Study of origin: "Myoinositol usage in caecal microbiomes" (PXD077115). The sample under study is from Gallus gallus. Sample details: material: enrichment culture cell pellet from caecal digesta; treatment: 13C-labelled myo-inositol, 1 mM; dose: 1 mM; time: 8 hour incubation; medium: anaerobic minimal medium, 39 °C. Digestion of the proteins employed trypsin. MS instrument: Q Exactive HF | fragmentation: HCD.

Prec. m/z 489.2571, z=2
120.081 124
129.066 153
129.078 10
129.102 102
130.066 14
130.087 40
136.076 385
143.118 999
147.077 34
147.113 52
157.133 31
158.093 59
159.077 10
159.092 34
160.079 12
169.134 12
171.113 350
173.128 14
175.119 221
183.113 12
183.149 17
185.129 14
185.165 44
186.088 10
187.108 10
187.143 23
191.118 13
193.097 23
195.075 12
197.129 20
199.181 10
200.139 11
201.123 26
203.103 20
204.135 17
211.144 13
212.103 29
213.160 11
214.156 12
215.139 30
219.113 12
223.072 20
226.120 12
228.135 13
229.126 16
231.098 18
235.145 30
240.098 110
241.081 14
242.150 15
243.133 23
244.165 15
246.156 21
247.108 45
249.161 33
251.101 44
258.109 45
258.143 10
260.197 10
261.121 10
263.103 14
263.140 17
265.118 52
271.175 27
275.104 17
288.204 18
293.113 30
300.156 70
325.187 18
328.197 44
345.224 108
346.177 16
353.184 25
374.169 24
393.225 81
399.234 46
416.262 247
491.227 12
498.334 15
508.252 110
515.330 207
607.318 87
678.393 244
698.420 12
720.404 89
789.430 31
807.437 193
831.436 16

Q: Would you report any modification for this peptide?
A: Modifications to report: none.

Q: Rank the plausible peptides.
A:
1. EQLVDFAR 0.99

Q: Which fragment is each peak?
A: 120.081 (F immonium), 158.093 (y1-NH3+), 175.119 (y1+), 240.098 (b2-H2O+), 241.081 (b2-NH3+), 246.156 (y2+), 258.109 (b2+), 353.184 (b3-H2O+), 393.225 (y3+), 491.227 (y4-NH3+), 508.252 (y4+), 607.318 (y5+), 720.404 (y6+), 831.436 (y7-NH3+)

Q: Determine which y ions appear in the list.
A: y1, y2, y3, y4, y5 and y6.

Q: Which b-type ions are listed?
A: b2.

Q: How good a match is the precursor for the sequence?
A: Calc. m/z 489.2562, error +1.9 ppm.

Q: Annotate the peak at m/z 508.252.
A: The peak at m/z 508.252 is the ion y4+, which here means the last 4 residues (DFAR), charge 1+.